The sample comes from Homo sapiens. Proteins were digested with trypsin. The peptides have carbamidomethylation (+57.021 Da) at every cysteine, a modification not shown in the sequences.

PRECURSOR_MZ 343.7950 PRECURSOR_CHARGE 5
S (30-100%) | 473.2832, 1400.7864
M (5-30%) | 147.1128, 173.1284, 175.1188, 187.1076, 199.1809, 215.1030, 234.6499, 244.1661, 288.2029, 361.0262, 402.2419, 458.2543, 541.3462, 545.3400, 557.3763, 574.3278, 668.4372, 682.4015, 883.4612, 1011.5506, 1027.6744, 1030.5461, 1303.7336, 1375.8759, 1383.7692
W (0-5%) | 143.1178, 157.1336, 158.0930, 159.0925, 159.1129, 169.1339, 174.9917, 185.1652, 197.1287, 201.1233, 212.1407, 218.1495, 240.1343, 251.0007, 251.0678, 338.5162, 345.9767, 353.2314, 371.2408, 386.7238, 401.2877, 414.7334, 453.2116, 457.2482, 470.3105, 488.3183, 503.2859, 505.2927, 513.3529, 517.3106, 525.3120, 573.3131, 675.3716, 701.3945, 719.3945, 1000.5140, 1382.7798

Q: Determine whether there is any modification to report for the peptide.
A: No modifications to list.

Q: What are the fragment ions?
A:
175.1188	y1 +R
288.2029	y2 +L
401.2877	y3 +L
488.3183	y4 +S
545.3400	y5 +G
682.4015	y6 +H
1303.7336	y11
1400.7864	y12 +P
505.2927	y13^3 +L
158.0930	y1-17
470.3105	y4-18
1030.5461	y9-18
1382.7798	y12-18
1383.7692	y12-17
353.2314	internal PVR
719.3945	internal PVRHQT

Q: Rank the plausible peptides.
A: GGSLPVRHQTHGSLLR (confidence 0.99)